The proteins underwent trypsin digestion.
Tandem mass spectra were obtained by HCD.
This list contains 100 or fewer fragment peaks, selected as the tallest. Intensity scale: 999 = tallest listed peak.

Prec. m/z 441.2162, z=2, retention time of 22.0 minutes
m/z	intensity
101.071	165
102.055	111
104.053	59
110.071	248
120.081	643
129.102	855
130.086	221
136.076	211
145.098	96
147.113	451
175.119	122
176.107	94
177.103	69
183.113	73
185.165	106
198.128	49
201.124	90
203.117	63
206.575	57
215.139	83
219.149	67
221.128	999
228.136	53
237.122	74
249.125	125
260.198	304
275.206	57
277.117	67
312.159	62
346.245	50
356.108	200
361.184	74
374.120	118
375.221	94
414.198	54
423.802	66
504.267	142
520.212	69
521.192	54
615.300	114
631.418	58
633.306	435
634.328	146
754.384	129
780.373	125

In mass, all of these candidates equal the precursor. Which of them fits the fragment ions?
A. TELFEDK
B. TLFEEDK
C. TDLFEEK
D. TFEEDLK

(D)
Matched fragment ions of the b and y series: 2 for A, 3 for B, 2 for C and 7 for D.

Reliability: very strong, 99%
Annotated peaks: y1+ (147.113) | y2+ (260.198) | y3+ (375.221) | y4+ (504.267) | y5+ (633.306) | y6+ (780.373) | b2+ (249.125) | y1-H2O+ (129.102) | y1-NH3+ (130.086) | y5-H2O+ (615.300) | a2+ (221.128) | internal FE (277.117) | internal EED-H2O (356.108) | internal EED (374.120) | E immonium (102.055) | F immonium (120.081)